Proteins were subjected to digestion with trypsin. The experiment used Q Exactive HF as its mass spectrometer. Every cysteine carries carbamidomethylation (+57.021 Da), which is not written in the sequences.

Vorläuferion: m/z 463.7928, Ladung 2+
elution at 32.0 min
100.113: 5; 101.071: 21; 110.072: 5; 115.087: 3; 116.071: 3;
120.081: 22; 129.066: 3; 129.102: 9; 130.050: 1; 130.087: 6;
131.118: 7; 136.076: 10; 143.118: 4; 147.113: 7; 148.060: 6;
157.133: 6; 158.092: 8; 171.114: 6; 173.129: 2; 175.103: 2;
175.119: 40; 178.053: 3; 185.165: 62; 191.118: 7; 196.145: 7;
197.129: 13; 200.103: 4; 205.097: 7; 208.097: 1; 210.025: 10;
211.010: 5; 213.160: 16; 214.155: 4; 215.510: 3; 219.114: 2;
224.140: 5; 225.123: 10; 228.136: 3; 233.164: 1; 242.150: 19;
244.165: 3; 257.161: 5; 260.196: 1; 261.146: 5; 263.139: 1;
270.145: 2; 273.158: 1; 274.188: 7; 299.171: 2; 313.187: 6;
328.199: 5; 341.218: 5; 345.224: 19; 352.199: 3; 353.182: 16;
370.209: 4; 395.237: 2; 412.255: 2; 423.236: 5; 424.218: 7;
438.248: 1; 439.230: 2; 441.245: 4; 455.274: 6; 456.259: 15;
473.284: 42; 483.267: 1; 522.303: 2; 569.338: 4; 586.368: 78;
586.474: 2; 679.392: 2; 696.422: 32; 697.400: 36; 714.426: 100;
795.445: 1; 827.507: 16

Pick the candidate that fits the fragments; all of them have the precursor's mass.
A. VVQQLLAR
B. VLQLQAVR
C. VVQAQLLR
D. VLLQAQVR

Answer: B, VLQLQAVR. Matched b and y ions: 2 for A, 9 for B, 2 for C and 6 for D.

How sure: 99%
Fragment annotation: 101.071 = immonium Q; 143.118 = internal AV-CO; 158.092 = y1-NH3; 171.114 = internal AV; 175.119 = y1; 185.165 = a2; 200.103 = internal QA; 213.160 = b2; 214.155 = internal LQ-CO; 242.150 = internal LQ; 257.161 = y2-NH3; 274.188 = y2; 299.171 = internal QAV; 313.187 = internal LQA; 328.199 = y3-NH3; 341.218 = b3; 345.224 = y3; 370.209 = internal QLQ; 412.255 = internal LQAV; 441.245 = internal QLQA; 455.274 = y4-H2O; 456.259 = y4-NH3; 473.284 = y4; 569.338 = y5-NH3; 586.368 = y5; 697.400 = y6-NH3; 714.426 = y6; 827.507 = y7